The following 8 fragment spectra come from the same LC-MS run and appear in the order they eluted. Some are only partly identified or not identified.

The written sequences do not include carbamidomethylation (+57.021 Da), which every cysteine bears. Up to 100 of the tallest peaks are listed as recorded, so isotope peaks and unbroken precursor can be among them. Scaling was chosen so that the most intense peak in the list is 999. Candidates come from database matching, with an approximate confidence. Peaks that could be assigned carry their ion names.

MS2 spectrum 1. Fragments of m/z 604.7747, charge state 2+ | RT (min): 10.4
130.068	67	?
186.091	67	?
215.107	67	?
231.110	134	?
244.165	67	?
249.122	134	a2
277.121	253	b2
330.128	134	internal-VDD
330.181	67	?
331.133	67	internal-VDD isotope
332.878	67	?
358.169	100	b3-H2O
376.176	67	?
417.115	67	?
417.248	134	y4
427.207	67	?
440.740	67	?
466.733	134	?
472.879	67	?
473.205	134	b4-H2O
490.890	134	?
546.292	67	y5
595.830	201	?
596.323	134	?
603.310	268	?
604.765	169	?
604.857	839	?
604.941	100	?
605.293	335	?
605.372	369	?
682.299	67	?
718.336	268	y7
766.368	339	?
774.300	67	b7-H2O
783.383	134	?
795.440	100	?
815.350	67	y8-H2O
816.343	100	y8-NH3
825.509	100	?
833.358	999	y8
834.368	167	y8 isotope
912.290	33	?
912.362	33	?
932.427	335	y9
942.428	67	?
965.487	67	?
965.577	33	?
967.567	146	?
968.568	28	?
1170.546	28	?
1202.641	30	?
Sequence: EFVDDGEGNVK - firm
PTMs: none
Theoretical neutral mass: 1207.5357 Da
Share of listed intensity explained: 39%
Bond coverage: 5 of 10

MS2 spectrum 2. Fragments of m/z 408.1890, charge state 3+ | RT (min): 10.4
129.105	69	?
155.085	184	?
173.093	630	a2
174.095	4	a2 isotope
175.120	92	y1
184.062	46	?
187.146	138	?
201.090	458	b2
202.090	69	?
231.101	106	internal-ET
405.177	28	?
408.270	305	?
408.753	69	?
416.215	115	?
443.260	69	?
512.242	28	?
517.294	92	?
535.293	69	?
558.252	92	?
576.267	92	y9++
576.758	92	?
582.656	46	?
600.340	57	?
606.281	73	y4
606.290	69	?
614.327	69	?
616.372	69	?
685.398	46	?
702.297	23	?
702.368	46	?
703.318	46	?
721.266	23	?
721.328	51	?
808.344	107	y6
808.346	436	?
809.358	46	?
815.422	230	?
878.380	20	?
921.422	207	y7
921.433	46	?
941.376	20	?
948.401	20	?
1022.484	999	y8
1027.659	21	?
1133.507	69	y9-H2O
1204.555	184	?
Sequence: AETISDHMYR - firm
PTMs: none
Theoretical neutral mass: 1221.5448 Da
Share of listed intensity explained: 48%
Bond coverage: 6 of 9

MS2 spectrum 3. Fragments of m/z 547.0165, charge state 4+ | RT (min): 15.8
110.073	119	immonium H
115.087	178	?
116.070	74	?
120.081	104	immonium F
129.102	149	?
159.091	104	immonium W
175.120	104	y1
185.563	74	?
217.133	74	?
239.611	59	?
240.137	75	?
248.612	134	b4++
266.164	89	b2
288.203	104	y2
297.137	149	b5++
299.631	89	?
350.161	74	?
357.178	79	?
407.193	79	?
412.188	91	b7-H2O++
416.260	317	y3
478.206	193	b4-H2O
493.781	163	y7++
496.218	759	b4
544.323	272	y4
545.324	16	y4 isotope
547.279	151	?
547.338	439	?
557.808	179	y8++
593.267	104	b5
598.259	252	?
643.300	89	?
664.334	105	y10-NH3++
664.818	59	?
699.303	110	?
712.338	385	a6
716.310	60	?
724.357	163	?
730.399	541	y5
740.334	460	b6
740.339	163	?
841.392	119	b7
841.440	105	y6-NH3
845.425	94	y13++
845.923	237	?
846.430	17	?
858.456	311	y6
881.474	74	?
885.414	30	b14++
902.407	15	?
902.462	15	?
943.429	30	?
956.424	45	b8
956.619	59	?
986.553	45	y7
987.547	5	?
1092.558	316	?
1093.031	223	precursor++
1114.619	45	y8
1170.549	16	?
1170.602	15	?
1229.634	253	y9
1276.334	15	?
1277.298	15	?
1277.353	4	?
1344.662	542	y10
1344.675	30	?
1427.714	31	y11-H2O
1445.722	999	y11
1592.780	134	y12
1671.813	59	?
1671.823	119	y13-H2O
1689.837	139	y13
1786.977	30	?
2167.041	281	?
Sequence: HKDDPFTDDQKQWQQIR - firm
PTMs: none
Theoretical neutral mass: 2184.0348 Da
Share of listed intensity explained: 67%
Bond coverage: 14 of 16

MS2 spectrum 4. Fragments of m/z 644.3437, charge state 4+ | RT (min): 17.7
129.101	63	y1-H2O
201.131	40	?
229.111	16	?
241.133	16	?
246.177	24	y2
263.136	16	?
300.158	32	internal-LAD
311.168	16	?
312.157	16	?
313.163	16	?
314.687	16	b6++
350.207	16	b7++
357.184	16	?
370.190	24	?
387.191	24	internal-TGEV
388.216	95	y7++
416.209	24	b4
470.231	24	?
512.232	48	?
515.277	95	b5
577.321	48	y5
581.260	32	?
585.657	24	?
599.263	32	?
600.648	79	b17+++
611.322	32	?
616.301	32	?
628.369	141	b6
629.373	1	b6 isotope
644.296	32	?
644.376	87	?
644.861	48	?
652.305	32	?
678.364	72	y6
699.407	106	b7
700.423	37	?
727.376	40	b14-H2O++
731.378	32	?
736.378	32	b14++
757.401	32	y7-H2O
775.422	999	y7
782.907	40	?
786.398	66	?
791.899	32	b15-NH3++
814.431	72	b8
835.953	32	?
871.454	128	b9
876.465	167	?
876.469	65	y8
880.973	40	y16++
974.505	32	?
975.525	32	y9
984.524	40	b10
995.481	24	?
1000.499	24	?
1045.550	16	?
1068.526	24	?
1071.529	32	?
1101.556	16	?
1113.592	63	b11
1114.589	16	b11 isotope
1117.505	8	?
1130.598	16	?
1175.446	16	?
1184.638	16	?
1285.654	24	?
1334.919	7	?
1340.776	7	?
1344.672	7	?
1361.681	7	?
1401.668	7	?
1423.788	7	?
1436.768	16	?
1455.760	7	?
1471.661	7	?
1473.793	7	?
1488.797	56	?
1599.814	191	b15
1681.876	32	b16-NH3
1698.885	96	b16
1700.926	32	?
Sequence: KTGEVLADGIEKTEQVTPTTETVK - firm
PTMs: none
Theoretical neutral mass: 2573.3436 Da
Share of listed intensity explained: 67%
Bond coverage: 15 of 23

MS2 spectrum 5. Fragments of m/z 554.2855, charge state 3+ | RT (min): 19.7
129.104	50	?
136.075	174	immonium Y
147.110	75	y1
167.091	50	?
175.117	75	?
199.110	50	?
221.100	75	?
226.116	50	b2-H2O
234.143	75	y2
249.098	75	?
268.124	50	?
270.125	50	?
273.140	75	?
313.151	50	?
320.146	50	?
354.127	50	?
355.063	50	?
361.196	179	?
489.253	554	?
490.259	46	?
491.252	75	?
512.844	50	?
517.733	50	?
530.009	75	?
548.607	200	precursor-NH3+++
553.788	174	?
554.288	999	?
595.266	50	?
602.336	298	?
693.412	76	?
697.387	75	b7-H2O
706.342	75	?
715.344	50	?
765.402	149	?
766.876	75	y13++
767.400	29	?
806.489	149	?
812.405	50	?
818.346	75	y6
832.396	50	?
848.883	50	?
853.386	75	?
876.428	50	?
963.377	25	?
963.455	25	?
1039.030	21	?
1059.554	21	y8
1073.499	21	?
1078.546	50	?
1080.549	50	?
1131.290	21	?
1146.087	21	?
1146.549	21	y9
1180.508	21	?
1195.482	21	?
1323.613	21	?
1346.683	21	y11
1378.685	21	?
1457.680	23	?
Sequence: KDALSSLKEYYESK - good
PTMs: none
Theoretical neutral mass: 1659.8356 Da
Share of listed intensity explained: 16%
Bond coverage: 7 of 13

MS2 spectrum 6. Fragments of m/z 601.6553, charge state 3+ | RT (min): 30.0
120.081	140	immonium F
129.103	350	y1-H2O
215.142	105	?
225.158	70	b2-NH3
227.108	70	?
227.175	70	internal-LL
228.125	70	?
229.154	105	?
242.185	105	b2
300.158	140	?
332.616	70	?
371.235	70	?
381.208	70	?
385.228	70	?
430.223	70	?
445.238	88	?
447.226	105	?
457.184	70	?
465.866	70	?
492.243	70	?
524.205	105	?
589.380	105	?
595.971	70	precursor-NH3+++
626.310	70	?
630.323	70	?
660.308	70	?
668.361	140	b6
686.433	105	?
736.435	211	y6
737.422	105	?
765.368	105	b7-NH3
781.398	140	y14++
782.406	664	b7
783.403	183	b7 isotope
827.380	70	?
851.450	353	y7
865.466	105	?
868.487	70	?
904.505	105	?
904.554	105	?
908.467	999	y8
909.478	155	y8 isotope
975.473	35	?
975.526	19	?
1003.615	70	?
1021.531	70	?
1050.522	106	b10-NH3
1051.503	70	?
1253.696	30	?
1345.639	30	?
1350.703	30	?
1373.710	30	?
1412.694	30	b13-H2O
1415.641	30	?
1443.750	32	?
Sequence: KIPEAENLGDFESLLK - good
PTMs: none
Theoretical neutral mass: 1801.9462 Da
Share of listed intensity explained: 58%
Bond coverage: 6 of 15

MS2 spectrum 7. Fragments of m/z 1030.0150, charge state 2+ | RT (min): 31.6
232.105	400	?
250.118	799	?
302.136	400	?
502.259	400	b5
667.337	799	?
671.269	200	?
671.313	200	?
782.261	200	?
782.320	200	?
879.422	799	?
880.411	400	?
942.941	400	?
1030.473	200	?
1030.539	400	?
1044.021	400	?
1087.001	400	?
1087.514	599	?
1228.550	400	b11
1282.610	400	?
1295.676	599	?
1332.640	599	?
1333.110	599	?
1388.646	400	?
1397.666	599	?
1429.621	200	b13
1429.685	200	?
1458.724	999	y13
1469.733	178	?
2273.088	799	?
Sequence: ISSDVVYFDDSSNILGLSK - tentative

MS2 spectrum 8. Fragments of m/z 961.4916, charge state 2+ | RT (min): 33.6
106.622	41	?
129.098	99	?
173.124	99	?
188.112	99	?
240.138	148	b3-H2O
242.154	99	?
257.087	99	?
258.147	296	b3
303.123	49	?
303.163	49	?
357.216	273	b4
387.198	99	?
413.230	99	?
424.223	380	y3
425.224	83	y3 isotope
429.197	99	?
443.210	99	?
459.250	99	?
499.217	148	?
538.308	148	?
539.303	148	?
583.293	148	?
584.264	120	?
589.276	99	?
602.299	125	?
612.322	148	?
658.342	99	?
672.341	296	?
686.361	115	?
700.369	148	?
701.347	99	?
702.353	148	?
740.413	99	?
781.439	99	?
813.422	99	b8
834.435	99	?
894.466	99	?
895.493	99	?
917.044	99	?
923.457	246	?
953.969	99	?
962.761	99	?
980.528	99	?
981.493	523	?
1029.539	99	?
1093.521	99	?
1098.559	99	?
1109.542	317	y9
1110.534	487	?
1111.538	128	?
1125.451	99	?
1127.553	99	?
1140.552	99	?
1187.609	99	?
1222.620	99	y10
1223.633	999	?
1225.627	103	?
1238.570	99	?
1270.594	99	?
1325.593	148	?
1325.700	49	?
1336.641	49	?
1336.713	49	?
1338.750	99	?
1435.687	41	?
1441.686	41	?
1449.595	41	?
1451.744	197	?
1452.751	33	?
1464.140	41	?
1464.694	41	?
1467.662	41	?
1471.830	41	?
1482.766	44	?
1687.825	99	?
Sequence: ASVVDDIIESNEILYNK - good
PTMs: none
Theoretical neutral mass: 1920.9680 Da
Share of listed intensity explained: 17%
Bond coverage: 5 of 16

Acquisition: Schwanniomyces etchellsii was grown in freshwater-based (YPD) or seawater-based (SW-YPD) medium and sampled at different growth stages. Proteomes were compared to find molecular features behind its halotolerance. The sample: organism: Schwanniomyces etchellsii; strain: CECT 11406; material: yeast cells. Peptides were generated by digestion with trypsin. The mass spectrometer used for acquisition was TripleTOF 6600+.